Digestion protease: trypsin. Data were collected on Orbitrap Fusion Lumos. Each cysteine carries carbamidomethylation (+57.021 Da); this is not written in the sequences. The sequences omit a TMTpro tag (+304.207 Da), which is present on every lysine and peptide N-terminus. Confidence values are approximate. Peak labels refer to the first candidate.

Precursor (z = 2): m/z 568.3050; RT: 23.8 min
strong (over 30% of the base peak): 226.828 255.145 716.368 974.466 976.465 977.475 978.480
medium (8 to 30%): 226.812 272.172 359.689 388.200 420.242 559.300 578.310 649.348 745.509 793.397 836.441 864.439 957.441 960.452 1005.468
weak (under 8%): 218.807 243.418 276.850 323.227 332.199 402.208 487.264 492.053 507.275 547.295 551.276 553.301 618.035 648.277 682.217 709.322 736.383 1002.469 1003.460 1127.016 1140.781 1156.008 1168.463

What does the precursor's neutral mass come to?
1134.595 Da, obtained as 2 × (m/z − 1.00728).

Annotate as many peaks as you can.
{"272.172": "y2 +PR", "487.264": "y5 +SGA", "716.368": "y8 +SAA", "420.242": "b1 +D", "507.275": "b2 +S", "578.310": "b3 +A", "649.348": "b4 +A", "736.383": "b5 +S", "793.397": "b6 +G", "864.439": "b7 +A", "255.145": "y2-NH3", "836.441": "a7", "559.300": "parent-H2O++"}

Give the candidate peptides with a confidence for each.
DSAASGAPR [99%]

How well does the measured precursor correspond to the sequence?
Error 0.0 ppm vs. calculated m/z 568.3050.

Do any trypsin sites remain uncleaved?
Zero missed sites.

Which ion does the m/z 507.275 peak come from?
The signal at m/z 507.275 corresponds to b2, namely the first 2 residues (DS), charge 1+.